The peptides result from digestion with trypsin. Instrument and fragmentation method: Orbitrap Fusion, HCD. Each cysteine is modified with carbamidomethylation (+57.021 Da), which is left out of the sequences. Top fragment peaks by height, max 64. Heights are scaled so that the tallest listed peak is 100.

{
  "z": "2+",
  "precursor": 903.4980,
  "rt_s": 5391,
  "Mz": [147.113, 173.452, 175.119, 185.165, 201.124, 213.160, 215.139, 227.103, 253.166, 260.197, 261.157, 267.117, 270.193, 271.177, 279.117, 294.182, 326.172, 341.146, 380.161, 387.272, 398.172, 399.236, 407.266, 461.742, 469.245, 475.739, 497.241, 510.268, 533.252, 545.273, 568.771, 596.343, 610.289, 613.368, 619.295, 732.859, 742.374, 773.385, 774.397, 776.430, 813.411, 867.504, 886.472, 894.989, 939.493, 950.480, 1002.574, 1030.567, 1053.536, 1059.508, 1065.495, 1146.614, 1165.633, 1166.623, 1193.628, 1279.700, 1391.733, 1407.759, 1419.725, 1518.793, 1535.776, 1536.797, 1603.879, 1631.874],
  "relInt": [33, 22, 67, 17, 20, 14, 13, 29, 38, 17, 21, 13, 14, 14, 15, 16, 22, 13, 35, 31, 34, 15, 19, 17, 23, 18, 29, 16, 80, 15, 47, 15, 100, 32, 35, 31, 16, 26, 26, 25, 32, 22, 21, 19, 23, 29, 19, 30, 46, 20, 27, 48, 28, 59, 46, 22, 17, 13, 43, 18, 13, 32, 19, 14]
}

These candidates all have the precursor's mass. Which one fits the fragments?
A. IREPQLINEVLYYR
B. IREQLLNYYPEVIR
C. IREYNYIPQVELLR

Which one? B, IREQLLNYYPEVIR. Per candidate, the matched b and y ions number 6 for A, 18 for B and 7 for C.

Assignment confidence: very strong
Assignments:
175.119,y1
253.166,b2-NH3
270.193,b2
271.177,y2-NH3
326.172,PEV internal
387.272,y3
399.236,b3
461.742,y7-NH3++
510.268,b4-NH3
596.343,y5-NH3
613.368,y5
776.430,y6
867.504,b7
894.989,prec-NH3++
939.493,y7
1002.574,a8
1030.567,b8
1053.536,y8
1165.633,a9
1166.623,y9
1193.628,b9
1279.700,y10
1391.733,a11
1407.759,y11
1419.725,b11
1518.793,b12
1536.797,y12
1603.879,a13
1631.874,b13
Probably co-isolated: DIIRDEAHDATLNVPFKGDIDLNK (3+), giving y1 147.113, y2 261.157, b6 742.374, y7 774.397, b7 813.411, b9 1065.495, y10 1146.614